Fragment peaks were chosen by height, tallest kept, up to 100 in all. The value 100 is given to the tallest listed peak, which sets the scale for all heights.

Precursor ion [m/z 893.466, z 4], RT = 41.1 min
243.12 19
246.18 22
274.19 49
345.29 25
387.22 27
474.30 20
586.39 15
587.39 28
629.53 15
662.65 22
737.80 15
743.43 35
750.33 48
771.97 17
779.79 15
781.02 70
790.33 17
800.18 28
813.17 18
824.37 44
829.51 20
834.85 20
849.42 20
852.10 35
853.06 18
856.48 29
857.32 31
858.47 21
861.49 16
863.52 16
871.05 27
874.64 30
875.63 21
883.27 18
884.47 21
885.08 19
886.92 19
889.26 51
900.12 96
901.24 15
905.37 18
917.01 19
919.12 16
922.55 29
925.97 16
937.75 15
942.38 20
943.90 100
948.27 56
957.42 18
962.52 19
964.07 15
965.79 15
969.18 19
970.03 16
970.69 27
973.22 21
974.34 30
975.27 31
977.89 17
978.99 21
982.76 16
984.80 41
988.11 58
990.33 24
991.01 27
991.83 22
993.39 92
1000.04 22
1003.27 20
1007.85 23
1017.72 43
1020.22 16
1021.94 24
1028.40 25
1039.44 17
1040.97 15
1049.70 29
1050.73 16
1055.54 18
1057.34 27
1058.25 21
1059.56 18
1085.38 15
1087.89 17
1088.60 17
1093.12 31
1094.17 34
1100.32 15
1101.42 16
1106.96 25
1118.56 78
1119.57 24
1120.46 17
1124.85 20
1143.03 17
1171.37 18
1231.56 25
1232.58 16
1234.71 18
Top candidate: C[+57.0215]IIPNEKKQSGM[+15.9949]IDAALVLNQLTC[+57.0215]NGVLEGIR - 98%
Calculated mass: 3569.8368 Da
Explained intensity: 35%
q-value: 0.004
Marked peaks:
345.29 y3+
474.30 y4+
587.39 y5+
743.43 y7+
857.32 y8+
1017.72 y9+
1118.56 y10+
1231.56 y11+
900.12 y16++
1085.38 y20++
274.19 b2+
387.22 b3+
886.92 b16++
993.39 b18++
1049.70 b19++
781.02 b21+++
246.18 a2+
943.90 b17++ or b25+++
889.26 p-H2O++++
858.47 y8+ 13C
1119.57 y10+ 13C
1232.58 y11+ 13C

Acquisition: Sample origin: Caenorhabditis elegans. Sample conditions: strain: N2; genotype: wild type; material: whole worms; time: young adult; extract: amyloid enrichment (water-recovered, NaCl-precipitated insoluble fraction). The peptides come from proteins digested with trypsin. Spectra were acquired by HCD fragmentation; the instrument was Orbitrap Fusion Lumos. Fragment tolerance: 0.5 m/z.